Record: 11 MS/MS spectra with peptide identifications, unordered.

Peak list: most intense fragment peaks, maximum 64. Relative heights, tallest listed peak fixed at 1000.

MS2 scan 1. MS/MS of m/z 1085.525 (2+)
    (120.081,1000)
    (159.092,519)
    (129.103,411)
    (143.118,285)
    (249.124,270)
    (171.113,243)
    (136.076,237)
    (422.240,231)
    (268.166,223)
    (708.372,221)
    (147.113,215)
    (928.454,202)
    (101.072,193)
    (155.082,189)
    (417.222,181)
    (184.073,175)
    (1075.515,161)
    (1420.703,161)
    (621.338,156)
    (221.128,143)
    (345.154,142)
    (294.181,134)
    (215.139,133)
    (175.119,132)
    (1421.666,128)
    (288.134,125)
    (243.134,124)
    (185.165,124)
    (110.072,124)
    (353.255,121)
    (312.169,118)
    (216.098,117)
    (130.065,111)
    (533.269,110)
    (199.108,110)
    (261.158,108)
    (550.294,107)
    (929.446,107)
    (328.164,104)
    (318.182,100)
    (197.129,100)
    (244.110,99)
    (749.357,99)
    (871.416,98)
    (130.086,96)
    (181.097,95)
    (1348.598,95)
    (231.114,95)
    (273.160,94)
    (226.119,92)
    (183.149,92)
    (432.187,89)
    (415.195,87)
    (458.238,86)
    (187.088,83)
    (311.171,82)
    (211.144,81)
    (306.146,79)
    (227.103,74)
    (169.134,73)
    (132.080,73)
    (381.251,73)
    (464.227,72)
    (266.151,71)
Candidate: GIFTGWSPTFFGYSAQGAFK isolated at M+1
Probability correct: 99%
Not ruled out: none in contention
Source protein: Mitochondrial phosphate carrier protein 2 (NCU07465, V5IPW8)
Organism: Neurospora crassa
Fragment ions: 147.113 y1, 294.181 y2, 422.240 y4, 550.294 y5, 621.338 y6, 708.372 y7, 871.416 y8, 928.454 y9, 1075.515 y10, 1420.703 y13, 171.113 b2, 318.182 b3, 749.357 b7, 129.103 y1-H2O, 130.086 y1-NH3, 533.269 y5-NH3, 458.238 b5-H2O, 929.446 b9-H2O, 143.118 a2, 181.097 int(PT-H2O), 199.108 int(PT), 221.128 int(FT-CO), 231.114 int(FT-H2O), 244.110 int(GW), 249.124 int(FT), 261.158 int(IF), 288.134 int(FTG-H2O), 306.146 int(FTG), 328.164 int(AQGA), 345.154 int(TGW), 432.187 int(TGWS), 101.072 imm(Q), 120.081 imm(F), 136.076 imm(Y), 159.092 imm(W)

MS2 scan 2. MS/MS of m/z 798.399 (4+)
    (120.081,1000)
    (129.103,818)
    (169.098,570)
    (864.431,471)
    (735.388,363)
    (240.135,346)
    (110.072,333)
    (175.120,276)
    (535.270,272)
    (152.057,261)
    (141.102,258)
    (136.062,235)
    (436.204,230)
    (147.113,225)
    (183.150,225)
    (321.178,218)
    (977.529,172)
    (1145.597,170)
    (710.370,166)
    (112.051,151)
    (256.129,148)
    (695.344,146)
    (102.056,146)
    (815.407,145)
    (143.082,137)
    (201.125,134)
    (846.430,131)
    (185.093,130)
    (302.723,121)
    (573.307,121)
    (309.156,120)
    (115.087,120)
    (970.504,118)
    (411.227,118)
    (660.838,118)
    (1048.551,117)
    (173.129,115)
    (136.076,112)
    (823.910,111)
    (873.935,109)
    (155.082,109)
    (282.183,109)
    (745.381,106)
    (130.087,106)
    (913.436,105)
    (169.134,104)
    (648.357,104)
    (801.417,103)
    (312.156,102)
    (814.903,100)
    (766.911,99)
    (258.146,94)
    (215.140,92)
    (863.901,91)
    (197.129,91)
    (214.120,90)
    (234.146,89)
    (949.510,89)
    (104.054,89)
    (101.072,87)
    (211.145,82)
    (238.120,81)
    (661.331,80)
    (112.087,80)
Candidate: EKS(+79.97)PPGYHDGRPVIMVLSPAIESIVDSSK isolated at M+2
Probability correct: 85%
Not ruled out: none of these - 15%
Source protein: Uncharacterized protein (NCU07191, Q7RZ13)
Organism: Neurospora crassa
Fragment ions: 147.113 y1, 234.146 y2, 321.178 y3, 436.204 y4, 535.270 y5, 648.357 y6, 735.388 y7, 864.431 y8, 977.529 y9, 1048.551 y10, 1145.597 y11, 573.307 y11++, 258.146 b2, 129.103 y1-H2O, 130.087 y1-NH3, 846.430 y8-H2O, 240.135 b2-H2O, 823.910 b15-H3PO4++, 863.901 b15-H2O++, 913.436 b16-H2O++, 102.056 a1, 238.120 int(SPA-H2O), 256.129 int(SPA), 282.183 int(PAI), 411.227 int(PAIE), 104.054 imm(M), 110.072 imm(H), 112.087 imm(R-NH3), 136.076 imm(Y)

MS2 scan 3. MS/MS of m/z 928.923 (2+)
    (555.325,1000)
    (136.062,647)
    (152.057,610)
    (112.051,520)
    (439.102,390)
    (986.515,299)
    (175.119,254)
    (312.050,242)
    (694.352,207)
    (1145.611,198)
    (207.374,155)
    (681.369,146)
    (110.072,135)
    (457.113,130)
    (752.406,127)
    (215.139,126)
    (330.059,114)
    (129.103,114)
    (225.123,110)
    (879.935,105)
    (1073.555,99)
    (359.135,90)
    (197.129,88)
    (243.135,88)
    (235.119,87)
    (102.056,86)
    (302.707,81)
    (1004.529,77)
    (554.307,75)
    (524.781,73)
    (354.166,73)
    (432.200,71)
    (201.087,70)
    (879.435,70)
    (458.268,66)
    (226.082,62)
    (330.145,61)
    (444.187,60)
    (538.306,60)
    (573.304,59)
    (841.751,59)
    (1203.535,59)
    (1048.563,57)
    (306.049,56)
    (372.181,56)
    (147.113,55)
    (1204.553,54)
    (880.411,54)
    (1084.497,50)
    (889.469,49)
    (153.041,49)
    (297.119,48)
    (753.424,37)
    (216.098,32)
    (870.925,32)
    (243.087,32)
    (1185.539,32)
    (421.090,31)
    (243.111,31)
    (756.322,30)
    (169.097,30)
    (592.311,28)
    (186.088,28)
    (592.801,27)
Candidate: ELEANQSPHAGS(+79.97)PPSVR isolated at M+1
Probability correct: 85%
Not ruled out: none of these - 15%
Source protein: DUF8035 domain-containing protein (NCU09502, Q7S1G9)
Organism: Neurospora crassa
Fragment ions: 175.119 y1, 458.268 y4, 555.325 y5, 1084.497 y10, 243.135 b2, 372.181 b3, 538.306 y5-NH3, 681.369 y7-H3PO4, 752.406 y8-H3PO4, 889.469 y9-H3PO4, 986.515 y10-H3PO4, 1073.555 y11-H3PO4, 225.123 b2-H2O, 354.166 b3-H2O, 1203.535 b12-H3PO4, 102.056 a1, 215.139 a2, 879.435 p-H3PO4++, 110.072 imm(H), 879.935 p-H3PO4++ isotope

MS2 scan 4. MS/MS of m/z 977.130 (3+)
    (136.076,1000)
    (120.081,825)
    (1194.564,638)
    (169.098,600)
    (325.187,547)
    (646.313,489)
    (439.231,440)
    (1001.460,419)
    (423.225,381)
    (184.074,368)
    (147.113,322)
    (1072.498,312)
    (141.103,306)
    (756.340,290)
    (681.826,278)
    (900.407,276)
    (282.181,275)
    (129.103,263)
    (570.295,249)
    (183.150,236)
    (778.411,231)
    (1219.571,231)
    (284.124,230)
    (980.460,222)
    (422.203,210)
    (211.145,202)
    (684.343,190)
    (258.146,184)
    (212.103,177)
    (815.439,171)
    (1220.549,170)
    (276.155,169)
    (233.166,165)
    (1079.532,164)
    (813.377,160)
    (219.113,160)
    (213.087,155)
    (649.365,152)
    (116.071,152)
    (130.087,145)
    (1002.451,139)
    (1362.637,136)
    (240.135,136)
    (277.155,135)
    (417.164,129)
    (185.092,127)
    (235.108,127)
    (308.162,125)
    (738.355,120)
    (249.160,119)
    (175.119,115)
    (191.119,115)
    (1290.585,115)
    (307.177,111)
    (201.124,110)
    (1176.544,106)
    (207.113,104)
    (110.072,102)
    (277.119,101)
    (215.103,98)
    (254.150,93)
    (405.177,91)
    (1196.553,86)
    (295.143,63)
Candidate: NPLNPIESDVDPALYAFATSENFFEK isolated at M+1
Probability correct: 99%
Not ruled out: none in contention
Source protein: DNA-directed RNA polymerase subunit (NCU01638, F5HFM2)
Organism: Neurospora crassa
Fragment ions: 147.113 y1, 276.155 y2, 423.225 y3, 570.295 y4, 684.343 y5, 813.377 y6, 900.407 y7, 1001.460 y8, 1072.498 y9, 1219.571 y10, 1290.585 y11, 212.103 b2, 325.187 b3, 439.231 b4, 649.365 b6, 778.411 b7, 980.460 b9, 1079.532 b10, 1194.564 b11, 1362.637 b13, 129.103 y1-H2O, 130.087 y1-NH3, 258.146 y2-H2O, 307.177 b3-H2O, 308.162 b3-NH3, 422.203 b4-NH3, 1176.544 b11-H2O, 141.103 int(PA-CO), 169.098 int(PA), 183.150 int(PL-CO), 185.092 int(DP-CO), 191.119 int(AF-CO), 207.113 int(YA-CO), 211.145 int(PL), 213.087 int(DP), 215.103 int(DV), 219.113 int(AF), 235.108 int(YA), 249.160 int(LY-CO), 277.119 int(FE), 277.155 int(LY), 282.181 int(PAL), 284.124 int(DPA), 295.143 int(FF), 417.164 int(SDVD), 120.081 imm(F), 136.076 imm(Y)

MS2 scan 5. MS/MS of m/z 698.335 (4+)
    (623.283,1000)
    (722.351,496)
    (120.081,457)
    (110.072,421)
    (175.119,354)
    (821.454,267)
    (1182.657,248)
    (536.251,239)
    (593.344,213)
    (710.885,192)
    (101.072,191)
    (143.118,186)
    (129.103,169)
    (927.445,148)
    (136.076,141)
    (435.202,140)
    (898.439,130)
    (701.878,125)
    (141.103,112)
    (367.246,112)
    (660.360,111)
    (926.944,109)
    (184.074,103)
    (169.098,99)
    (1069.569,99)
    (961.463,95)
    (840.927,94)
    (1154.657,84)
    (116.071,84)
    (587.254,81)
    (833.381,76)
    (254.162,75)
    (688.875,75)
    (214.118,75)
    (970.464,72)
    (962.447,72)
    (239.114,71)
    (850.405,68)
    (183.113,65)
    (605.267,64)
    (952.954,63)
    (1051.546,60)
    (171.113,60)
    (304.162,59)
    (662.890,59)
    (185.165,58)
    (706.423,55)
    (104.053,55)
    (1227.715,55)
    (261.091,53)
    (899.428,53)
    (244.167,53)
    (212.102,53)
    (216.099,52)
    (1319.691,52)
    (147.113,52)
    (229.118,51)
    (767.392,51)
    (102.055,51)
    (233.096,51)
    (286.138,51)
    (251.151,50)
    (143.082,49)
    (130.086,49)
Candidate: RPLPEIDFTIHTMEDGSQVSTMER isolated at M+1
Probability correct: 98%
Not ruled out: none in contention
Fragment ions: 175.119 y1, 304.162 y2, 435.202 y3, 536.251 y4, 623.283 y5, 722.351 y6, 850.405 y7, 254.162 b2, 367.246 b3, 593.344 b5, 706.423 b6, 821.454 b7, 1069.569 b9, 1182.657 b10, 660.360 b11++, 710.885 b12++, 840.927 b14++, 898.439 b15++, 926.944 b16++, 970.464 b17++, 605.267 y5-H2O, 833.381 y7-NH3, 701.878 b12-H2O++, 767.392 b13-H2O++, 961.463 b17-H2O++, 1154.657 a10, 216.099 int(SQ), 229.118 int(ID), 233.096 int(TM), 239.114 int(HT), 251.151 int(IH), 261.091 int(ME), 101.072 imm(Q), 102.055 imm(E), 104.053 imm(M), 110.072 imm(H), 120.081 imm(F), 927.445 b16++ isotope

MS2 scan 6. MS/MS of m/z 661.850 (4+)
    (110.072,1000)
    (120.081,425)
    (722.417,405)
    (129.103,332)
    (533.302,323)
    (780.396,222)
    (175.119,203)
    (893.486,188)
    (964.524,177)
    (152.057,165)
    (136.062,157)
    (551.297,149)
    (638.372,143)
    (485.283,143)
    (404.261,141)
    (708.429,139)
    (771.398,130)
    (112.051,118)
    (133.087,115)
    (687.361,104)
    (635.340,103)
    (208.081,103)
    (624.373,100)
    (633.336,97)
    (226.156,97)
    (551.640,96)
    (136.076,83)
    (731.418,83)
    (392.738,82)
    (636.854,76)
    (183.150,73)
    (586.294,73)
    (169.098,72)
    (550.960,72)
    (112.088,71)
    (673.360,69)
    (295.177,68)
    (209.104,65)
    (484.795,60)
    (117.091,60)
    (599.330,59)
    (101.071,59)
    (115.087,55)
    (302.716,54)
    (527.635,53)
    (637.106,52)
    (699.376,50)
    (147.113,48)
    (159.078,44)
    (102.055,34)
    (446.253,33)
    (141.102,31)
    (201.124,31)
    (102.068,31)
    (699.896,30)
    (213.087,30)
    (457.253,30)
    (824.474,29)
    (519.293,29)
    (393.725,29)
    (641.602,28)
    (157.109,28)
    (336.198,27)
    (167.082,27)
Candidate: RFAAPSRPLS(+79.97)PLPAHALFNDKTR isolated at M+2
Probability correct: 90%
Not ruled out: RFAAPS(+79.97)RPLSPLPAHALFNDKTR isolated at M+2 - 5%
Too few site-determining ions to place the modification firmly.
Source protein: Probable ATP-citrate synthase subunit 1 (B14D6.310, Q8X097)
Organism: Neurospora crassa
Fragment ions under the best match: 175.119 y1, 404.261 y3, 519.293 y4, 633.336 y5, 780.396 y6, 893.486 y7, 964.524 y8, 551.297 y9++, 635.340 y11++, 446.253 b4, 393.725 b7++, 687.361 b12++, 771.398 b14++, 157.109 y1-H2O, 533.302 b10-H3PO4++, 638.372 b12-H3PO4++, 722.417 b14-H3PO4++, 636.854 p-H3PO4++++, 141.102 int(AP-CO), 169.098 int(AP), 209.104 int(AH), 110.072 imm(H), 112.088 imm(R-NH3), 120.081 imm(F), 637.106 p-H3PO4++++ isotope

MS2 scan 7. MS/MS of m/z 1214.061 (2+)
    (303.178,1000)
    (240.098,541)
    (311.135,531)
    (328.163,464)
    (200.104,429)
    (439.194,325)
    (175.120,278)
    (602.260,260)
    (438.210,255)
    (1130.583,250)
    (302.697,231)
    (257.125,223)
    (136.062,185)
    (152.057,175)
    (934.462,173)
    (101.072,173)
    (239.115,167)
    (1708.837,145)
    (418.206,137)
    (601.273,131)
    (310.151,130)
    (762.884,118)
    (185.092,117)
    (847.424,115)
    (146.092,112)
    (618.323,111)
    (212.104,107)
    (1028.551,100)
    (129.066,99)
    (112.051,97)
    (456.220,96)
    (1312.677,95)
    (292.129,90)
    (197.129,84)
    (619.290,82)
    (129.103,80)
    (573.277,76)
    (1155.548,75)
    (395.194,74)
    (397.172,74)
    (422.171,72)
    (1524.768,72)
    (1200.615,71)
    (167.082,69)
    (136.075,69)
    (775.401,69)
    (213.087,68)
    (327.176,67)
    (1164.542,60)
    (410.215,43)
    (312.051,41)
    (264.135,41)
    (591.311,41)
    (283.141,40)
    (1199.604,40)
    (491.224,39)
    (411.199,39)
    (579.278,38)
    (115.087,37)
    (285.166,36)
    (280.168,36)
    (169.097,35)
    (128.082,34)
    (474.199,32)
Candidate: QQAQYPSPDIS(+79.97)PVSTQSIDQR isolated at M+2
Probability correct: 99%
Not ruled out: none in contention
Source protein: Uncharacterized protein (NCU04732, Q7S6H3)
Organism: Neurospora crassa
Fragment ions: 175.120 y1, 303.178 y2, 418.206 y3, 618.323 y5, 847.424 y7, 934.462 y8, 1130.583 y10, 257.125 b2, 328.163 b3, 456.220 b4, 619.290 b5, 285.166 y2-H2O, 1199.604 y11-H3PO4, 1524.768 y14-H3PO4, 762.884 y14-H3PO4++, 239.115 b2-H2O, 240.098 b2-NH3, 310.151 b3-H2O, 311.135 b3-NH3, 438.210 b4-H2O, 439.194 b4-NH3, 601.273 b5-H2O, 602.260 b5-NH3, 101.072 a1, 167.082 int(PS-H2O), 185.092 int(PS), 197.129 int(PV), 200.104 int(QA), 213.087 int(PD), 264.135 int(QY-CO), 292.129 int(QY), 397.172 int(PSPD), 491.224 int(QAQY), 136.075 imm(Y), 1200.615 y11-H3PO4 isotope

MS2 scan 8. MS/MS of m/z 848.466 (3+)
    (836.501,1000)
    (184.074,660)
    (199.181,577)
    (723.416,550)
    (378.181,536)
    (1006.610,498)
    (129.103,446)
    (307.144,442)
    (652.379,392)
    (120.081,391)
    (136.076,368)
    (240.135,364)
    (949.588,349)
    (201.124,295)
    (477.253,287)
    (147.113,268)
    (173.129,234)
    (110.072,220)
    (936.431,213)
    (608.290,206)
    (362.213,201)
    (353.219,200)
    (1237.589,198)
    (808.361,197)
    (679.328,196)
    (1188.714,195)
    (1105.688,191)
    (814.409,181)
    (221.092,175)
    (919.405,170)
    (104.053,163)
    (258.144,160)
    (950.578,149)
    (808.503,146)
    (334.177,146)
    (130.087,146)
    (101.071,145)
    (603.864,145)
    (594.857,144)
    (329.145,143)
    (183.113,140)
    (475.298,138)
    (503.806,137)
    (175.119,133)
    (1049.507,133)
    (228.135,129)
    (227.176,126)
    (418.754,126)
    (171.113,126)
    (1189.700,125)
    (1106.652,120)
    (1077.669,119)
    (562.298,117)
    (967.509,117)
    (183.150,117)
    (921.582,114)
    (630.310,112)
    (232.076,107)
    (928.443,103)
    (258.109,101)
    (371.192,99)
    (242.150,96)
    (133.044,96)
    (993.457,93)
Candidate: RLLGPDAIIGVTVSTIQEAMVAC(+57.02)K isolated at M+1
Probability correct: 99%
Not ruled out: none in contention
Source protein: Thiamine-phosphate pyrophosphorylase (NCU11173, A7UVT5)
Organism: Neurospora crassa
Fragment ions: 147.113 y1, 307.144 y2, 378.181 y3, 477.253 y4, 608.290 y5, 679.328 y6, 808.361 y7, 936.431 y8, 1049.507 y9, 1237.589 y11, 652.379 b6, 723.416 b7, 362.213 b7++, 836.501 b8, 418.754 b8++, 949.588 b9, 475.298 b9++, 1006.610 b10, 503.806 b10++, 1105.688 b11, 603.864 b12++, 129.103 y1-H2O, 130.087 y1-NH3, 919.405 y8-NH3, 1188.714 b12-H2O, 1189.700 b12-NH3, 594.857 b12-H2O++, 808.503 a8, 171.113 int(LG), 173.129 int(VT-CO), 183.113 int(VT-H2O), 199.181 int(LL-CO), 201.124 int(VT), 227.176 int(LL), 232.076 int(AC(+57.02)), 240.135 int(GVT-H2O), 242.150 int(IQ), 258.109 int(QE), 258.144 int(GVT), 329.145 int(QEA), 371.192 int(IQE), 101.071 imm(Q), 104.053 imm(M), 133.044 imm(C(cam))

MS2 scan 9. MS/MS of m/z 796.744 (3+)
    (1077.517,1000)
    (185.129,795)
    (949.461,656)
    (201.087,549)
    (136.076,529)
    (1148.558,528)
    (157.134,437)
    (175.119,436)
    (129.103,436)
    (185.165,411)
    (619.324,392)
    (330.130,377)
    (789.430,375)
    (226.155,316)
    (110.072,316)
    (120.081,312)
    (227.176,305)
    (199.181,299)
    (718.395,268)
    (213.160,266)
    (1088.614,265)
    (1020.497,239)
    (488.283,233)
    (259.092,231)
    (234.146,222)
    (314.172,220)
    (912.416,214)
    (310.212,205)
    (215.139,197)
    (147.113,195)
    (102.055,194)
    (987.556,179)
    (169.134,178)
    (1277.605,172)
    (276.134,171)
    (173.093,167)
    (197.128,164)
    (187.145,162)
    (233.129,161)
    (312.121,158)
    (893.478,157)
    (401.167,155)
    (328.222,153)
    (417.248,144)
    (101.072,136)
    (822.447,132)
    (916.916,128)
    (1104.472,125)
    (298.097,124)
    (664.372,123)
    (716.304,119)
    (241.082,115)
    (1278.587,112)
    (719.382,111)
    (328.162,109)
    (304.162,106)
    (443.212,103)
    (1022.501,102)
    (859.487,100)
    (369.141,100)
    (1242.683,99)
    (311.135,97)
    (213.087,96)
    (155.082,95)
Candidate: LLTLLSAGNTGPREEDNEEISK isolated at M+2
Probability correct: 85%
Not ruled out: none of these - 15%
Source protein: Class E vacuolar protein-sorting machinery protein hse1 (hse1, Q7S6J4)
Organism: Neurospora crassa
Fragment ions: 147.113 y1, 234.146 y2, 916.916 y17++, 227.176 b2, 328.222 b3, 1020.497 b19++, 129.103 y1-H2O, 310.212 b3-H2O, 199.181 a2, 102.055 imm(E)

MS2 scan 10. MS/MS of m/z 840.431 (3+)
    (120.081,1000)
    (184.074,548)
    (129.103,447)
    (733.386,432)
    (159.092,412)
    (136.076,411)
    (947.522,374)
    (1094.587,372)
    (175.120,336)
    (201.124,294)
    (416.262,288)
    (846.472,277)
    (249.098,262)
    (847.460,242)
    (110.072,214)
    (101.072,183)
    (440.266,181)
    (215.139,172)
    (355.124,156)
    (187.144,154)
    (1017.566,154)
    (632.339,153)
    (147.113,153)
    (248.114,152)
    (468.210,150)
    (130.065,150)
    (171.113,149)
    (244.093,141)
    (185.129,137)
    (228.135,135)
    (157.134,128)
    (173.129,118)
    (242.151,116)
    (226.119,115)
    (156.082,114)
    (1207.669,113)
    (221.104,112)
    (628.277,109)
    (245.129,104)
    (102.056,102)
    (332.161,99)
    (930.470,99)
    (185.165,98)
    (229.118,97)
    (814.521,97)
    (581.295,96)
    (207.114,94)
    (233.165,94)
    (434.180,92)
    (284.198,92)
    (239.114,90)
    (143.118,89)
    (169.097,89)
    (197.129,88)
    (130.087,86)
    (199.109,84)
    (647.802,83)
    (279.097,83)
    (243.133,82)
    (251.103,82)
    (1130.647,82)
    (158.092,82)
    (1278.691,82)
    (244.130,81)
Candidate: QHADKFPTWEALFTLTTDQLR isolated at M+1
Probability correct: 90%
Not ruled out: none in contention
Source protein: Small ribosomal subunit protein mS41 (fyv4, Q1K6Q3)
Organism: Neurospora crassa
Fragment ions: 175.120 y1, 416.262 y3, 632.339 y5, 733.386 y6, 846.472 y7, 947.522 y8, 1094.587 y9, 1207.669 y10, 158.092 y1-NH3, 248.114 b2-H2O, 249.098 b2-NH3, 434.180 b4-H2O, 647.802 b11-NH3++, 101.072 a1, 157.134 int(AL-CO), 171.113 int(PT-CO), 185.129 int(AL), 187.144 int(TL-CO), 197.129 int(TL-H2O), 199.109 int(PT), 215.139 int(TL), 242.151 int(QL), 244.093 int(DQ), 244.130 int(DK), 245.129 int(FP), 102.056 imm(E), 110.072 imm(H), 120.081 imm(F), 159.092 imm(W)

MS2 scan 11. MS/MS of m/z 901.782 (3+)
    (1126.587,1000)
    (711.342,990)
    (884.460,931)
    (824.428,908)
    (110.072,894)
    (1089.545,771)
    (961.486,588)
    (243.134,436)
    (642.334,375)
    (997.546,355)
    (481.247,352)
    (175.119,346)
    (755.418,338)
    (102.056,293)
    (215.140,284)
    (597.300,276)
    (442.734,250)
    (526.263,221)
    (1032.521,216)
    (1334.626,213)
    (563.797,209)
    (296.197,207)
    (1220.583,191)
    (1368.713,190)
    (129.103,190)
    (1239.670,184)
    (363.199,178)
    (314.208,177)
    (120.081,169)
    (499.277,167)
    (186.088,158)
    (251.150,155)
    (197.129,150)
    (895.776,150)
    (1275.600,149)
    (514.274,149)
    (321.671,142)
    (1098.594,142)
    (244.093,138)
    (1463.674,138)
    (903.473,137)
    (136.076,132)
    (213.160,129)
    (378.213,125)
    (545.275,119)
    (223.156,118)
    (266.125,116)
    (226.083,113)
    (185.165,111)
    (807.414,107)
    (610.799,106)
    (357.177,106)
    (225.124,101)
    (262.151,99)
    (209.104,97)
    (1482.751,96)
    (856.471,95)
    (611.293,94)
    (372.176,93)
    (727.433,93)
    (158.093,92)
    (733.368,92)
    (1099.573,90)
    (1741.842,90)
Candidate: RTQQQLELEIENMGAHLNAYTSR isolated at M+1
Probability correct: 99%
Not ruled out: none in contention
Source protein: Mitochondrial-processing peptidase subunit beta (pep, P11913)
Organism: Neurospora crassa
Fragment ions: 175.119 y1, 262.151 y2, 363.199 y3, 526.263 y4, 597.300 y5, 711.342 y6, 824.428 y7, 961.486 y8, 481.247 y8++, 1032.521 y9, 1089.545 y10, 545.275 y10++, 1220.583 y11, 610.799 y11++, 1334.626 y12, 1463.674 y13, 514.274 b4, 642.334 b5, 321.671 b5++, 755.418 b6, 378.213 b6++, 884.460 b7, 442.734 b7++, 997.546 b8, 499.277 b8++, 1126.587 b9, 563.797 b9++, 1239.670 b10, 1368.713 b11, 1482.751 b12, 1741.842 b15, 158.093 y1-NH3, 733.368 b12-NH3++, 1098.594 a9, 895.776 p-NH3+++, 186.088 int(NA), 209.104 int(AH), 215.140 int(LE-CO), 223.156 int(HL-CO), 225.124 int(LE-H2O), 226.083 int(EN-H2O), 243.134 int(LE), 244.093 int(EN), 251.150 int(HL), 266.125 int(GAH), 357.177 int(IEN), 372.176 int(ELE), 102.056 imm(E), 110.072 imm(H), 136.076 imm(Y)

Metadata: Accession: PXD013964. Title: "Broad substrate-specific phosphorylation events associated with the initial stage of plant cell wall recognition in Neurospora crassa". The sample was prepared from Neurospora crassa. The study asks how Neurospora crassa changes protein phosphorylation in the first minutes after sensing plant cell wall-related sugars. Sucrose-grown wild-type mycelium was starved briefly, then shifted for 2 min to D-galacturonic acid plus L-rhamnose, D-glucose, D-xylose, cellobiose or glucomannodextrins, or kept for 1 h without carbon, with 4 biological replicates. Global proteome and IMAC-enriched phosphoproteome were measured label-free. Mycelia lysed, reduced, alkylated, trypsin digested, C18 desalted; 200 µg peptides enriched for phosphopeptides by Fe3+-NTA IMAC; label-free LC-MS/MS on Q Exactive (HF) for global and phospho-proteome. Proteins were proteolysed with trypsin.